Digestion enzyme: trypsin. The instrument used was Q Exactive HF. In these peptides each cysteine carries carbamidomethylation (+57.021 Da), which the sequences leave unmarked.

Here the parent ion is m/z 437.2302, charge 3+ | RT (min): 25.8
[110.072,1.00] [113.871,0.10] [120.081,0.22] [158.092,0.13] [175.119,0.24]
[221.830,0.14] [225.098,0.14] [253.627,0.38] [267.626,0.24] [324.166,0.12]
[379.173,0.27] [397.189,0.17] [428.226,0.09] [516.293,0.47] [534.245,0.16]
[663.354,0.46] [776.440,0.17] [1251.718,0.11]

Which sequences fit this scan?
HSATHLFAQAAR, 0.99

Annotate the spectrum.
175.119 y1; 516.293 y5; 663.354 y6; 776.440 y7; 225.098 b2; 397.189 b4; 534.245 b5; 267.626 b5 2+; 324.166 b6 2+; 158.092 y1-NH3; 428.226 y4-NH3; 379.173 b4-H2O; 110.072 imm H; 120.081 imm F